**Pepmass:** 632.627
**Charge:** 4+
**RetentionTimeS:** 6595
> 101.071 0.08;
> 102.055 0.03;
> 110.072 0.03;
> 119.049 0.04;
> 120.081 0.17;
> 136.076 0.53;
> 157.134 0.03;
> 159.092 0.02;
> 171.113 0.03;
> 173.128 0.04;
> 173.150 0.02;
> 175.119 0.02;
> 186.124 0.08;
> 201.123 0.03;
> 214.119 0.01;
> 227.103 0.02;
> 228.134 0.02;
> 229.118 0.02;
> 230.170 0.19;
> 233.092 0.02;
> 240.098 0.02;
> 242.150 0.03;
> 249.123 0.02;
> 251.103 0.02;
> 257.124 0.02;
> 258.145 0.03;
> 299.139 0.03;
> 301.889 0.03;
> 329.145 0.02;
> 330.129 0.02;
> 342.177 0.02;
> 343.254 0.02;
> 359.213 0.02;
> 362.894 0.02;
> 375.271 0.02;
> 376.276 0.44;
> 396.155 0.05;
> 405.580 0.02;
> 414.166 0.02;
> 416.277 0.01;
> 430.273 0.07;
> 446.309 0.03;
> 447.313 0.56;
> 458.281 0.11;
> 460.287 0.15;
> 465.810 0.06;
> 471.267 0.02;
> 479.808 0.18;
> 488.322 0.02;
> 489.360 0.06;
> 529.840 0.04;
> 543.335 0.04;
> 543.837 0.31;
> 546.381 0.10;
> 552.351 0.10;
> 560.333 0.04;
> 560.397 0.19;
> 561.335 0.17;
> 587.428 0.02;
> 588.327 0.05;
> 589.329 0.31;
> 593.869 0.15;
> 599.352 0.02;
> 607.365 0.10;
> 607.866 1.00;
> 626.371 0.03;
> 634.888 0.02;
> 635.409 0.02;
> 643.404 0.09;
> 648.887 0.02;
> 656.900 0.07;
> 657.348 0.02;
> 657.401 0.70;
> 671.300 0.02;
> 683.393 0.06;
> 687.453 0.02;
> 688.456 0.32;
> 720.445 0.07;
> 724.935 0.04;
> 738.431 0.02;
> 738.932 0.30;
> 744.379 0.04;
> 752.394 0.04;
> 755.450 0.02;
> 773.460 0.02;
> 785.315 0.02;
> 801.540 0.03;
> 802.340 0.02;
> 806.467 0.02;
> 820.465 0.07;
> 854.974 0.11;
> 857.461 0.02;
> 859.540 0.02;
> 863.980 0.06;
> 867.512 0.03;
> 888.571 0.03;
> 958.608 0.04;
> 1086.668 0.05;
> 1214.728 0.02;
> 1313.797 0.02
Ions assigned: 376.276 [y1 +K(tmt)]; 447.313 [y2 +A]; 560.397 [y3 +L]; 688.456 [y5 +GA]; 801.540 [y6 +I]; 888.571 [y7 +S]; 587.428 [b1 +(tmt)-K(tmt)]; 859.540 [b4 +GQS]; 430.273 [b4++]; 958.608 [b5 +V]; 479.808 [b5++]; 1086.668 [b6 +Q]; 543.837 [b6++]; 1214.728 [b7 +Q]; 607.866 [b7++]; 1313.797 [b8 +V]; 657.401 [b8++]; 738.932 [b9++ +Y]; 820.465 [b10++ +Y]; 863.980 [b11++ +S]; 599.352 [b7-NH3++]; 648.887 [b8-NH3++]; 854.974 [b11-H2O++]; 171.113 [internal IG]; 173.128 [internal SI-CO]; 201.123 [internal SI]; 228.134 [internal VQ]; 233.092 [internal YS-H2O]; 242.150 [internal IGA]; 251.103 [internal YS]; 257.124 [internal QQ]; 258.145 [internal SIG]; 396.155 [internal YYS-H2O]; 414.166 [internal YYS]; 101.071 [Imm-Q]; 136.076 [Imm-Y]; 230.170 [tag ion]
Best candidate: (tmt)-K(tmt)GQSVQQVYYSIGALAK(tmt) - very strong, 99%
Mods: a TMT 6/10/11-plex tag on the N-terminus, a TMT 6/10/11-plex tag on K1 and a TMT 6/10/11-plex tag on K17
Theoretical neutral mass: 2526.4778 Da
Backbone bonds with an ion: 13 of 16
Species: Mus musculus
Neutral mass: 2526.479 Da
Peptide ends: one end was not made by the enzyme

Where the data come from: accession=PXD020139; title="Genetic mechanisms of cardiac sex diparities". The sample was obtained from Mus musculus. Conditions of this sample: material: heart; mixed conditions: sexes and strains or genotypes in one TMT set; fraction: 3. The sample was digested using trypsin. Fragment spectra were generated by HCD and measured on Q Exactive HF.